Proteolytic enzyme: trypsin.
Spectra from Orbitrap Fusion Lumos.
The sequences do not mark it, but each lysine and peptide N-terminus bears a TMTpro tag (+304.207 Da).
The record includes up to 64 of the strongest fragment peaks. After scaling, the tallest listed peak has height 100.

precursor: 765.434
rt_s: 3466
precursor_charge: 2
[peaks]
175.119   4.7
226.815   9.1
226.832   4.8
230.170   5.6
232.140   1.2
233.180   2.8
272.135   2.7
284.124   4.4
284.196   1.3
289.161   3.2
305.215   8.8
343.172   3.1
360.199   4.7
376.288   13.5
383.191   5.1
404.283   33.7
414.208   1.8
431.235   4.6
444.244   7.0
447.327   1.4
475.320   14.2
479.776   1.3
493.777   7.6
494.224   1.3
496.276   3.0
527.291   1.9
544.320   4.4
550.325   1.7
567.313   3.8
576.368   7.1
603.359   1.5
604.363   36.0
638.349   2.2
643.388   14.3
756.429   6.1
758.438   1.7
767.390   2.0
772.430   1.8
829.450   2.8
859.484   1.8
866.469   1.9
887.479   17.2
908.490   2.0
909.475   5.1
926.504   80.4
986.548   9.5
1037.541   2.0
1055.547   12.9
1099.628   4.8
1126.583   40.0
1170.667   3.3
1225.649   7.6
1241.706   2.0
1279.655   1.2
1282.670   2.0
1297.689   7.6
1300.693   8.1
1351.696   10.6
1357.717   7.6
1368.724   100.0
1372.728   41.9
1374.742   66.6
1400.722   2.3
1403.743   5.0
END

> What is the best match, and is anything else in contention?
- VAEPGEVLAAGGR, near certain, 99%

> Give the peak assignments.
y1 at 175.119 | y2 at 232.140 | y3-17 at 272.135 | internal-EPG at 284.124 | internal-VLA at 284.196 | y3 at 289.161 | cleaved tag at 305.215 | y4-17 at 343.172 | y4 at 360.199 | a1 at 376.288 | internal-PGEV at 383.191 | b1 at 404.283 | y5-17 at 414.208 | y5 at 431.235 | a2 at 447.327 | b2 at 475.320 | internal-PGEVL at 496.276 | y6-17 at 527.291 | y6 at 544.320 | internal-PGEVLA at 567.313 | a3 at 576.368 | b3 at 604.363 | y7 at 643.388 | p-18^2 at 756.429 | b5 at 758.438 | y8 at 772.430 | y9 at 829.450 | a6 at 859.484 | b6 at 887.479 | y10-18 at 908.490 | y10-17 at 909.475 | y10 at 926.504 | b7 at 986.548 | y11-18 at 1037.541 | y11 at 1055.547 | b8 at 1099.628 | y12 at 1126.583 | b9 at 1170.667 | b10 at 1241.706

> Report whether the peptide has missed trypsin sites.
No missed sites.

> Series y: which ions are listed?
y1, y2, y3, y4, y5, y6, y7, y8, y9, y10, y11 and y12.